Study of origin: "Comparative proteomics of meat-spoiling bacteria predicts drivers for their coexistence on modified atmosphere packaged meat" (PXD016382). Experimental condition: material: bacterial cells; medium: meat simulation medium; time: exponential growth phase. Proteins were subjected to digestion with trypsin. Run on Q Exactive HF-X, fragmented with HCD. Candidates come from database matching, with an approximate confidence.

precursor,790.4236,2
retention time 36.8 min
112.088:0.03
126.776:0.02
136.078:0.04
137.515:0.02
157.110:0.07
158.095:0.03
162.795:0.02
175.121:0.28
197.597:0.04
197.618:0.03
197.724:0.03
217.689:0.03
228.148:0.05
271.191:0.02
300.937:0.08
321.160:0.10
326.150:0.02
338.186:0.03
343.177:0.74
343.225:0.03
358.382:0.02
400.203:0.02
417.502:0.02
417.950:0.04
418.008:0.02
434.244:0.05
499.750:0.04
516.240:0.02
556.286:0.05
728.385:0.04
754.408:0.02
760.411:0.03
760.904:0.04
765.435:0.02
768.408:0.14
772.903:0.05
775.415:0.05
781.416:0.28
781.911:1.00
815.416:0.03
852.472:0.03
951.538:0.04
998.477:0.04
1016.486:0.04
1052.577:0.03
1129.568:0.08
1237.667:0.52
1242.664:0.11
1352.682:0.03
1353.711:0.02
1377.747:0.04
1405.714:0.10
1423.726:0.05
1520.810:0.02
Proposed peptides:
1. RADGQTVSGGSILYR (99%)
Monoisotopic mass: 1578.8114 Da; Intensity explained: 82%; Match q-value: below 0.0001; Protein: Large ribosomal subunit protein bL27 (rpmA, A0A2R8A123); Residues: 33-47; Taxon: Carnobacterium divergens; Order not fixed by the main ion series: G9-S11
Assigned peaks: 112.088: immonium R-NH3, 136.078: immonium Y, 157.110: y1-H2O, 158.095: y1-NH3, 175.121: y1, 228.148: b2, 321.160: y2-NH3, 326.150: b3-NH3, 338.186: y2, 343.177: b3, 400.203: b4, 434.244: y3-NH3, 499.750: b11-H2O++, 556.286: b12-H2O++, 728.385: b7, 765.435: y7, 781.416: p-H2O++, 781.911: p-NH3++, 815.416: b8, 852.472: y8, 951.538: y9, 998.477: b11-H2O, 1016.486: b11, 1052.577: y10, 1129.568: b12, 1237.667: y12, 1242.664: b13, 1352.682: y13, 1405.714: b14, 1423.726: y14